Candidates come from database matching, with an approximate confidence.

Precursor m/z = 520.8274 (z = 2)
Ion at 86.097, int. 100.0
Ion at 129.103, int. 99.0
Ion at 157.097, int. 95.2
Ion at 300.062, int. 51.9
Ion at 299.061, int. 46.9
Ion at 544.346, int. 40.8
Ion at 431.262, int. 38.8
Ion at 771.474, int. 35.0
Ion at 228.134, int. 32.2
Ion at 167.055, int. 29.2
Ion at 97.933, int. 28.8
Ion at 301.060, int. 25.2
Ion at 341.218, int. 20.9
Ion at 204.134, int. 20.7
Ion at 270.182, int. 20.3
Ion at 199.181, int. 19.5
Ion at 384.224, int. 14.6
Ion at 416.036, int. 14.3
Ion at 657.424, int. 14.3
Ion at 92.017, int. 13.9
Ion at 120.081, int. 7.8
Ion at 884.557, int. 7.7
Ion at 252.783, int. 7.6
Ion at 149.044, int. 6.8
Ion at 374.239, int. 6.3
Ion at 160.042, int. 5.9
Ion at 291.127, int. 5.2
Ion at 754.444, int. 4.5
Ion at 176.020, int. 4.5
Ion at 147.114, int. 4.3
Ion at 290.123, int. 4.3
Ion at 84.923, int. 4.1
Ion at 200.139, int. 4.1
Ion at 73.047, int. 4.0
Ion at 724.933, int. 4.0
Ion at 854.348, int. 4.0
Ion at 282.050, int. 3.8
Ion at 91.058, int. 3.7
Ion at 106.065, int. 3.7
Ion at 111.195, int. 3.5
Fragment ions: y1 = 147.114, y2 = 204.134, y4 = 374.239, y5 = 431.262, y6 = 544.346, y7 = 657.424, y8 = 771.474, y9 = 884.557, b1 = 157.097, b2 = 270.182, b3 = 384.224, y8-NH3 = 754.444, a1 = 129.103, LN-CO internal = 200.139, LN internal = 228.134, LNI internal = 341.218, imm. L/I = 86.097
Hits:
1. [Carbamyl]-LLNIIGGLGK, fairly high, 85%
Theoretical neutral mass: 1039.6390 Da
Matched intensity: 65%
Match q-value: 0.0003
Source protein: Beta-hexosaminidase (NEMVEDRAFT_v1g237718, A7RET7)
Residues: 375-384
Measured neutral mass: 1039.640 Da
Order not shown by the fragments: G7-L8

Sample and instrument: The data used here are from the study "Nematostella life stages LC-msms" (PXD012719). This sample is of Nematostella vectensis origin. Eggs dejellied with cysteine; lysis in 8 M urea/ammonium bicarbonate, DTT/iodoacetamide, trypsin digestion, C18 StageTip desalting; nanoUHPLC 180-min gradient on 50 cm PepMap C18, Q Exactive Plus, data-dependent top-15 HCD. Proteins were cut into peptides with trypsin. Fragmentation used: HCD.